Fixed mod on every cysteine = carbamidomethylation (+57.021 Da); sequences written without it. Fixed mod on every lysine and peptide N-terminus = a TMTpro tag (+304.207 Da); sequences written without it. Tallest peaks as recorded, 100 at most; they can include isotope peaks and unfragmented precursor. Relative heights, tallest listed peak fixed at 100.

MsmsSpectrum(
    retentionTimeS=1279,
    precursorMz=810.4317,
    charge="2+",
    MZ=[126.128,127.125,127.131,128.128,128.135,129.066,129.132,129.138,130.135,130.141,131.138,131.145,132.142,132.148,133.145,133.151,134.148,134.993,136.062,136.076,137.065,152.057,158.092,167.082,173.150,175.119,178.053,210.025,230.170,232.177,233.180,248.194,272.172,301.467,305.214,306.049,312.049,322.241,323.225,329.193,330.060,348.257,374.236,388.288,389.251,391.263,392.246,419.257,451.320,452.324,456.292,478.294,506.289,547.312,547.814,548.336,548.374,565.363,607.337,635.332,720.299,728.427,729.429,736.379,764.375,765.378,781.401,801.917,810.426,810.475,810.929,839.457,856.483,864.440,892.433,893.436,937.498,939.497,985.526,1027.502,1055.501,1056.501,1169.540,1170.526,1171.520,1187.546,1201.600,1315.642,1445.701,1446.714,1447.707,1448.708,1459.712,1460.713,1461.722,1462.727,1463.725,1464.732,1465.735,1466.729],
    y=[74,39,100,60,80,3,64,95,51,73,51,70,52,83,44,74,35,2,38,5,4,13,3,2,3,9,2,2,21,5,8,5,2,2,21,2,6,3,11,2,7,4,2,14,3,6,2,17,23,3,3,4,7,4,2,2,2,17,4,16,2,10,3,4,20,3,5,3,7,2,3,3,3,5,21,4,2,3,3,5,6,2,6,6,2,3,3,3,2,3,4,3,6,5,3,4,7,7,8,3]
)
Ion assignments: y1 +K 451.320; y2 +N 565.363; y3 +Y 728.427; y4 +Q 856.483; y5 +E 985.526; y7 +SE 1201.600; b1 +N 419.257; b2 +S 506.289; b3 +E 635.332; b4 +E 764.375; b5 +Q 892.433; b6 +Y 1055.501; b7 +N 1169.540; y2-NH3 548.336; y4-NH3 839.457; a1 391.263; a2 478.294; a3 607.337; a4 736.379; a5 864.440; a6 1027.502; prec-NH3^2+ 801.917; prec^2+ 810.426; imm Y 136.076; whole tag 305.214; reporter 126.128; reporter 127.125; reporter 127.131; reporter 128.128; reporter 128.135; reporter 129.132; reporter 129.138; reporter 130.135; reporter 130.141; reporter 131.138; reporter 131.145; reporter 132.142; reporter 132.148; reporter 133.145; reporter 133.151; reporter 134.148; y1 iso1 452.324; y3 iso1 729.429; b4 iso1 765.378; prec^2+ iso1 810.929; b5 iso1 893.436; b6 iso1 1056.501
Call: NSEEQYNK, probability 0.99
Modified residues: only the fixed ones
Chemical formula: C57[13C]14H112N14[15N]4O24
Intensity explained: 82%
Bonds covered: 7 of 7
Precursor neutral mass: 1618.849 Da
Order not fixed by the main ion series: none

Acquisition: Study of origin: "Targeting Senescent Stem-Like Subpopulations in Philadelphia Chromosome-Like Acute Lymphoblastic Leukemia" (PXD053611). Sample species: Mus musculus. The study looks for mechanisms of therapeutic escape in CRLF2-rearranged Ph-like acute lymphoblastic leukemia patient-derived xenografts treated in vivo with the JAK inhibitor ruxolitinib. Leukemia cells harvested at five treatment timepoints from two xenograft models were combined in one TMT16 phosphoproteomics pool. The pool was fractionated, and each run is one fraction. enzyme=trypsin. Mass spectrometer Q Exactive HF, fragmentation HCD.